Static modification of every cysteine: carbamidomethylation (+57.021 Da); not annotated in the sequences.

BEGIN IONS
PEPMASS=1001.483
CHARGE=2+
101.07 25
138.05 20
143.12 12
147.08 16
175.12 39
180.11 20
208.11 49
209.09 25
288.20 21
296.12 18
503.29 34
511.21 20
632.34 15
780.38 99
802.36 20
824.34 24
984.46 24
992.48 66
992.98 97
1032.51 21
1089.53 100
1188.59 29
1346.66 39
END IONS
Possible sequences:
1. QPSSQQGTVGGQSQESQLR [good]
Elemental formula: C79H132N28O33; Calculated mass: 2000.9512 Da; Explained intensity: 72%; Bonds covered: 8 of 18
Fragment ions:
mz,ion
175.12,y1
288.20,y2
503.29,y4
632.34,y5
1032.51,y9
1089.53,y10
1188.59,y11
1346.66,y13
208.11,b2-H2O
209.09,b2-NH3
296.12,b3-NH3
511.21,b5-NH3
101.07,a1
992.48,precursor-H2O++
992.98,precursor-NH3++

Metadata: This sample is of Rattus norvegicus origin. Sample details: method: nanoLC-MS/MS, data-dependent acquisition, label-free. Proteins were proteolysed with trypsin.